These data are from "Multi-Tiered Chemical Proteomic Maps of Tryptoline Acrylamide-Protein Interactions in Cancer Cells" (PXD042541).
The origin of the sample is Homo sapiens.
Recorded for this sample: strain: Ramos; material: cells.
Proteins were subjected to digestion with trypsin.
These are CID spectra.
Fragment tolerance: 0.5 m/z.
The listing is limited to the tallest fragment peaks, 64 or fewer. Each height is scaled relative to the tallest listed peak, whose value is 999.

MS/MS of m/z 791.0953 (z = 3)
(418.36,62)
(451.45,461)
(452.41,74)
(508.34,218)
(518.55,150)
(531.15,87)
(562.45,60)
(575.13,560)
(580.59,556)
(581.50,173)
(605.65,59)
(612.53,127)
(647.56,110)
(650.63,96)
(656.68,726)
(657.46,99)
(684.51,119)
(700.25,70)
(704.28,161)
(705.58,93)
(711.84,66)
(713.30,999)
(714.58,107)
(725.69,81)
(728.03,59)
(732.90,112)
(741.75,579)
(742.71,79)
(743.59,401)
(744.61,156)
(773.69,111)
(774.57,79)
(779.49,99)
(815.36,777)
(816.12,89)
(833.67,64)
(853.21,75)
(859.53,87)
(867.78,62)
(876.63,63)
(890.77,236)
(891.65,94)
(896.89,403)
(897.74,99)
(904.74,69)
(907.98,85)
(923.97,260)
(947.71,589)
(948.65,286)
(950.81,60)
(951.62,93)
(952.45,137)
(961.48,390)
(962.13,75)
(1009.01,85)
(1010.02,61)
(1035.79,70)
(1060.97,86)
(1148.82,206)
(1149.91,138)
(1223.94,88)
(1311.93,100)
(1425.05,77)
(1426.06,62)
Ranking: {"(+304.21)-IADTSEGGIYLGFYEK(+304.21)": "99%"}
Mods: a TMTpro tag on the N-terminus and a TMTpro tag on K16; Calculated monoisotopic mass: 2370.2604 Da; Precursor mass error: +1.5 ppm; Explained intensity: 75%; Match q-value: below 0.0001; Species: Homo sapiens
Annotation:
(418.36,62) "b1"
(451.45,461) "y1"
(452.41,74) "y1 M+1"
(508.34,218) "?"
(518.55,150) "b8(2+)"
(531.15,87) "y6(2+)"
(562.45,60) "y2-H2O"
(575.13,560) "b9(2+)"
(580.59,556) "y2"
(581.50,173) "y2 M+1"
(605.65,59) "?"
(612.53,127) "y7(2+)"
(647.56,110) "b10-H2O(2+)"
(650.63,96) "?"
(656.68,726) "b10(2+)"
(657.46,99) "?"
(684.51,119) "?"
(700.25,70) "?"
(704.28,161) "b11-H2O(2+)"
(705.58,93) "b4"
(711.84,66) "?"
(713.30,999) "b11(2+)"
(714.58,107) "?"
(725.69,81) "?"
(728.03,59) "?"
(732.90,112) "?"
(741.75,579) "b12(2+)"
(742.71,79) "?"
(743.59,401) "y3"
(744.61,156) "y3 M+1"
(773.69,111) "?"
(774.57,79) "?"
(779.49,99) "?"
(815.36,777) "b13(2+)"
(816.12,89) "?"
(833.67,64) "?"
(853.21,75) "?"
(859.53,87) "?"
(867.78,62) "?"
(876.63,63) "?"
(890.77,236) "y4"
(891.65,94) "y4 M+1"
(896.89,403) "b14(2+)"
(897.74,99) "?"
(904.74,69) "?"
(907.98,85) "?"
(923.97,260) "?"
(947.71,589) "y5"
(948.65,286) "y5 M+1"
(950.81,60) "?"
(951.62,93) "?"
(952.45,137) "?"
(961.48,390) "b15(2+)"
(962.13,75) "?"
(1009.01,85) "?"
(1010.02,61) "?"
(1035.79,70) "b8"
(1060.97,86) "?"
(1148.82,206) "b9"
(1149.91,138) "b9 M+1"
(1223.94,88) "y7"
(1311.93,100) "b10"
(1425.05,77) "b11"
(1426.06,62) "b11 M+1"